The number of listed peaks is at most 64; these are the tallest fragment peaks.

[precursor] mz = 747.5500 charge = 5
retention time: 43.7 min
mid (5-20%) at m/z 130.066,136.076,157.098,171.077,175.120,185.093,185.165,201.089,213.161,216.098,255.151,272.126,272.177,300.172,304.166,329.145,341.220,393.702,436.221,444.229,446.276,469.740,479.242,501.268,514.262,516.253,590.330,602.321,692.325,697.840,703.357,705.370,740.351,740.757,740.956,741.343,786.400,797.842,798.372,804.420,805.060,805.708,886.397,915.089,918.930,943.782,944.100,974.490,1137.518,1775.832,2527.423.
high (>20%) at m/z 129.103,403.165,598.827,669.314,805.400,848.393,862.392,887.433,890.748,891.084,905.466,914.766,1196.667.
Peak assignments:
- y1 +R, 175.120
- y4 +SAL, 446.276
- y21^3+, 848.393
- y23^3+ +GA, 891.084
- y24^3+ +A, 914.766
- y25^3+ +S, 943.782
- b5, 501.268
- b6 +T, 602.321
- b7 +T, 703.357
- b8 +T, 804.420
- b9 +T, 905.466
- b8-18, 786.400
- b8-18^2+, 393.702
- b9-18^2+, 444.229
- b10-18, 974.490
- internal SAG, 216.098
- internal AEA, 272.126
- Imm-Y, 136.076
Candidates: {"KAEATTTTTSAGAEAAEGQ[Deamidated]FDRYYHEEELESALR": 0.65, "KAEATTTTTSAGAEAAEGQFDRYYHEEELESALR with an M+1 precursor": 0.25}
Taxon: Homo sapiens | Measured neutral mass: 3732.714 Da

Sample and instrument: Sample species: Homo sapiens. Enzyme used for proteolysis: trypsin. Frag. method: HCD.